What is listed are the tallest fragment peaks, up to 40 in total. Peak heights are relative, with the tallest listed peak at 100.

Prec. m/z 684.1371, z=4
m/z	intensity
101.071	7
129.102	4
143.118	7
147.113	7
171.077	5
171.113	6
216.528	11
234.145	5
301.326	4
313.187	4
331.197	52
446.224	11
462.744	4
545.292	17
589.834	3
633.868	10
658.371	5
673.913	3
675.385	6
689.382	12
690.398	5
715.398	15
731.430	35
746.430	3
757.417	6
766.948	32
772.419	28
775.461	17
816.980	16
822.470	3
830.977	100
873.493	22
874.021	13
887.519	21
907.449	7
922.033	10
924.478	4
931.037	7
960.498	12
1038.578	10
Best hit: GLIPREQGLRLLDAQLSTGGIVDPSK 99%
Theoretical neutral mass: 2732.5185 Da
Bonds covered: 15 of 25
Source protein: Plectin (Plec, Q9QXS1)
Taxon: Mus musculus
Fragment matches: 830.977 b15²⁺, 331.197 y3, 731.430 b13²⁺, 766.948 b14²⁺, 772.419 y8, 887.519 b16²⁺, 545.292 y5, 715.398 y7, 960.498 y10, 446.224 y4, 1038.578 b20²⁺, 922.033 b17-H2O²⁺, 143.118 a2, 931.037 b17²⁺, 147.113 y1, 101.071 immonium Q, 171.113 b2, 234.145 y2, 658.371 y6, 129.102 y1-H2O, 313.187 y3-H2O, 673.913 b12²⁺, 822.470 b15-NH3²⁺

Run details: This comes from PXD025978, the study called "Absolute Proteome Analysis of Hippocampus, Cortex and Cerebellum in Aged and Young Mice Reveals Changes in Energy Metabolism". Taxon: Mus musculus. Digestion of the proteins employed trypsin. The instrument was Q Exactive HF, and the fragmentation method was HCD.